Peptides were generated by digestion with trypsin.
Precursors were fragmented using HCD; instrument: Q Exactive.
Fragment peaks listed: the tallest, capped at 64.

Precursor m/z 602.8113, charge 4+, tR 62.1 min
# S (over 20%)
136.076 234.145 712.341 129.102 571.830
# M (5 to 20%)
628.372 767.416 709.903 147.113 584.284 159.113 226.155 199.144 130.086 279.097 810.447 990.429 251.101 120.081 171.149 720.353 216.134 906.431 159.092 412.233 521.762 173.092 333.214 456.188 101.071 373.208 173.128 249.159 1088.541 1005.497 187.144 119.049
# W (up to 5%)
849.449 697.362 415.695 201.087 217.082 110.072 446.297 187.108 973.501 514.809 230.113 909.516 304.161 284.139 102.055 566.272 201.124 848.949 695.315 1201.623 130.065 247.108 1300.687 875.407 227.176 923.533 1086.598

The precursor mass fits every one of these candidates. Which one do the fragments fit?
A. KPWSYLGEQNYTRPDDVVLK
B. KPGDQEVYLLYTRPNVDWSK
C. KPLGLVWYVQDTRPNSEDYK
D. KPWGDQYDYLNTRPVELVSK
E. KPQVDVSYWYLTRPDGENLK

D; KPWGDQYDYLNTRPVELVSK. Ion types: b and y; matched: 3 for A, 3 for B, 2 for C, 16 for D and 2 for E.

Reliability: high
Assigned peaks:
mz,ion
136.076,imm(Y)
234.145,y2
712.341,b6
129.102,y1-H2O
571.830,y10++
628.372,y11++
767.416,y13++
709.903,y12++
147.113,y1
584.284,b5
159.113,VS-CO internal
226.155,b2
130.086,y1-NH3
279.097,YD internal
990.429,b8
251.101,YD-CO internal
216.134,y2-H2O
159.092,imm(W)
412.233,b3
333.214,y3
456.188,PWGD internal
101.071,imm(Q)
849.449,y14++ isotope
446.297,y4
187.108,VS internal
514.809,y9++
284.139,PW internal
102.055,imm(E)
566.272,b5-H2O
848.949,y14++
695.315,b6-NH3
875.407,b7